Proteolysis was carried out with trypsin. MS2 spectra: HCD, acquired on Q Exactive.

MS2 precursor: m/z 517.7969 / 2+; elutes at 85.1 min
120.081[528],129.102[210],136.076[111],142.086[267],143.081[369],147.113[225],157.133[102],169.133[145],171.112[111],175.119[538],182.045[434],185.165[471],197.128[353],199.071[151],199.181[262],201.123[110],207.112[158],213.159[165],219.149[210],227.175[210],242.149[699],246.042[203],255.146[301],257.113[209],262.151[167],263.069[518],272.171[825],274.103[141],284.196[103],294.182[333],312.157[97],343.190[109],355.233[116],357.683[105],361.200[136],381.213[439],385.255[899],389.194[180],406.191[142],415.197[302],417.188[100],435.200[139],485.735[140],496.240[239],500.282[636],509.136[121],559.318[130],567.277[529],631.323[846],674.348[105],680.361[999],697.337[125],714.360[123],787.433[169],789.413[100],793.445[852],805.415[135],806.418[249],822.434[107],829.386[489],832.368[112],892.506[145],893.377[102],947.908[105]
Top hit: AAVLLADSFK
Chance of being right: 99%
Not ruled out: none in contention
Mods: none; Elemental formula: C48H79N11O14; Error: -1.5 ppm; Intensity explained: 33%; Backbone bonds with an ion: 8 of 9; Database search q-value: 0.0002; Precursor neutral mass: 1033.579 Da; Residues whose order the peaks leave open: none
Ions assigned:
147.113,y1 +K
294.182,y2 +F
381.213,y3 +S
496.240,y4 +D
567.277,y5 +A
680.361,y6 +L
793.445,y7 +L
892.506,y8 +V
143.081,b2 +AA
242.149,b3 +V
355.233,b4 +L
129.102,y1-H2O
274.103,ADS internal
284.196,AVL internal
120.081,F immonium